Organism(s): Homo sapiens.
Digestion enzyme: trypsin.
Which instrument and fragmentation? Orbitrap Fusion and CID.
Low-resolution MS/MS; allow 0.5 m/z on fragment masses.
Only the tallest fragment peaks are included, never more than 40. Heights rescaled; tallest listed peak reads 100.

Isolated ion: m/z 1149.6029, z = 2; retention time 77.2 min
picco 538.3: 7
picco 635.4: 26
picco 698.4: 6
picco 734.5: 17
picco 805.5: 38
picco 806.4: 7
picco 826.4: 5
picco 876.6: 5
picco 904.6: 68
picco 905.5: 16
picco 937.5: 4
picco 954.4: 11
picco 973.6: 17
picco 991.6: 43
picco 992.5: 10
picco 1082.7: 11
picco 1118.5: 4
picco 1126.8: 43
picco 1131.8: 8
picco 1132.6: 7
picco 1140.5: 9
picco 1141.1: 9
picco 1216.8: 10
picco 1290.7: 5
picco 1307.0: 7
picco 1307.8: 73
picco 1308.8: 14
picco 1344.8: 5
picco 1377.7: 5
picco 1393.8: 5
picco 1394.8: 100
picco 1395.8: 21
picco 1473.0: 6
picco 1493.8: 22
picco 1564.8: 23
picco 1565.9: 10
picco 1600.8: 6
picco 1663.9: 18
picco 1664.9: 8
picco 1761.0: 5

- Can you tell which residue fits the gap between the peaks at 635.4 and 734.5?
  Gap of 99.1 observed, consistent with residue mass 99.1 for valine (V).

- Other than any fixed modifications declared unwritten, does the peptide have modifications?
  Yes. What should be reported: a TMTpro tag on the N-terminus, carbamidomethylation on C13 and a TMTpro tag on K15.

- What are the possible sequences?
  (tmtpro)-SQDVAVSPQQQQC(cam)SK(tmtpro)
ID confidence: 99%

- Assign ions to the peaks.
  538.3 is y2, 698.4 is y3, 826.4 is y4, 1082.7 is y6, 1307.8 is y8, 1394.8 is y9, 1493.8 is y10, 1564.8 is y11, 1663.9 is y12, 635.4 is b3, 734.5 is b4, 805.5 is b5, 904.6 is b6, 991.6 is b7, 1216.8 is b9, 1344.8 is b10, 1473.0 is b11, 1600.8 is b12, 937.5 is y5-NH3, 1290.7 is y8-NH3, 1377.7 is y9-NH3, 973.6 is b7-H2O, 876.6 is a6, 954.4 is y5 or y14++, 1140.5 is prec-H2O++, 806.4 is b5 isotope, 905.5 is b6 isotope, 992.5 is b7 isotope, 1308.8 is y8 isotope, 1395.8 is y9 isotope, 1565.9 is y11 isotope, 1664.9 is y12 isotope

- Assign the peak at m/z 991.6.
  m/z 991.6 = b7; the first 7 residues (SQDVAVS), charge 1+.

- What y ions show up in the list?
  y2, y3, y4, y6, y8, y9, y10, y11 and y12.